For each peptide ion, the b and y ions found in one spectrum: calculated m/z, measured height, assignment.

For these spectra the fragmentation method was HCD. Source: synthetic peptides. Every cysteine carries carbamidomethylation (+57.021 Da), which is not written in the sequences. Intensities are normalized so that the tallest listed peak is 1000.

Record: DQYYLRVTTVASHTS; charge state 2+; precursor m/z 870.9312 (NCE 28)
    244.093 = 194 "b2"
    344.156 = 484 "y3"
    407.156 = 97 "b3"
    431.188 = 355 "y4"
    502.226 = 355 "y5"
    667.857 = 97 "y12^2"
    702.342 = 97 "y7"
    749.388 = 65 "y13^2"
    767.886 = 516 "b13^2"
    803.389 = 65 "y8"
    813.418 = 323 "y14^2"
    818.410 = 1000 "b14^2"
    1039.521 = 129 "b8"
    1058.559 = 65 "y10"
    1140.568 = 129 "b9"
    1239.637 = 355 "b10"
    1310.674 = 419 "b11"
    1397.706 = 774 "b12"

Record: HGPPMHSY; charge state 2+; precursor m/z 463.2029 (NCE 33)
    182.081 = 150 "y1"
    195.088 = 580 "b2"
    269.113 = 200 "y2"
    292.140 = 20 "b3"
    329.150 = 350 "b6^2"
    366.163 = 50 "y6^2"
    372.666 = 200 "b7^2"
    389.193 = 40 "b4"
    406.172 = 170 "y3"
    520.234 = 1000 "b5"
    537.213 = 20 "y4"
    634.265 = 110 "y5"
    657.293 = 100 "b6"
    731.318 = 360 "y6"
    788.340 = 170 "y7"

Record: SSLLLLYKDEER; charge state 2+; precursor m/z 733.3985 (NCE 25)
    175.071 = 30 "b2"
    175.119 = 240 "y1"
    288.155 = 400 "b3"
    304.162 = 130 "y2"
    401.239 = 460 "b4"
    433.204 = 180 "y3"
    476.740 = 20 "y7^2"
    514.324 = 400 "b5"
    533.282 = 240 "y8^2"
    548.231 = 270 "y4"
    589.824 = 300 "y9^2"
    627.408 = 220 "b6"
    646.366 = 210 "y10^2"
    676.326 = 370 "y5"
    689.882 = 40 "y11^2"
    790.471 = 80 "b7"
    839.389 = 1000 "y6"
    952.473 = 890 "y7"
    1033.593 = 120 "b9"
    1065.557 = 530 "y8"
    1162.635 = 100 "b10"
    1178.642 = 150 "y9"
    1291.678 = 130 "b11"

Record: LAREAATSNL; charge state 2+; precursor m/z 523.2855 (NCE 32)
    132.102 = 213 "y1"
    185.128 = 295 "b2"
    246.145 = 279 "y2"
    271.158 = 33 "b5^2"
    306.677 = 33 "b6^2"
    333.177 = 66 "y3"
    341.230 = 98 "b3"
    357.201 = 115 "b7^2"
    457.738 = 49 "b9^2"
    470.272 = 98 "b4"
    541.309 = 279 "b5"
    612.346 = 1000 "b6"
    713.394 = 606 "b7"
    800.426 = 524 "b8"
    914.469 = 606 "b9"
    932.480 = 82 "y9"

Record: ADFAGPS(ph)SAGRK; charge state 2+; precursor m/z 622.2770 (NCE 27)
    147.113 = 190 "y1"
    187.071 = 80 "b2"
    334.140 = 870 "b3"
    360.235 = 80 "y3"
    391.681 = 90 "y7^2"
    405.177 = 260 "b4"
    420.192 = 500 "y8^2"
    431.272 = 70 "y4"
    455.711 = 470 "y9^2"
    462.198 = 230 "b5"
    518.305 = 200 "y5"
    529.245 = 1000 "y10^2"
    586.758 = 160 "y11^2"
    782.356 = 220 "y7"
    839.377 = 730 "y8"
    910.414 = 260 "y9"
    1057.483 = 50 "y10"
    1097.441 = 50 "b11"

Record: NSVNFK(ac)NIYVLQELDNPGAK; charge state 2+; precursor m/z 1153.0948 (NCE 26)
    202.082 = 90 "b2"
    301.151 = 120 "b3"
    372.224 = 620 "y4"
    415.194 = 260 "b4"
    486.267 = 300 "y5"
    601.294 = 130 "y6"
    732.367 = 110 "b6"
    843.421 = 220 "y8"
    959.495 = 130 "b8"
    971.479 = 360 "y9"
    1052.557 = 300 "y18^2"
    1084.563 = 870 "y10"
    1122.558 = 100 "b9"
    1183.632 = 480 "y11"
    1221.626 = 90 "b10"
    1346.695 = 1000 "y12"
    1459.779 = 120 "y13"
    1573.822 = 420 "y14"
    1743.928 = 270 "y15"

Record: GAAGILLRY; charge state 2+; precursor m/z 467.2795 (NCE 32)
    129.066 = 430 "b2"
    182.081 = 20 "y1"
    200.103 = 140 "b3"
    257.124 = 250 "b4"
    282.679 = 10 "y4^2"
    338.182 = 120 "y2"
    339.221 = 20 "y5^2"
    370.208 = 60 "b5"
    376.742 = 20 "b8^2"
    451.266 = 390 "y3"
    483.293 = 10 "b6"
    564.350 = 1000 "y4"
    677.434 = 190 "y5"
    734.456 = 630 "y6"
    752.478 = 20 "b8"
    805.493 = 320 "y7"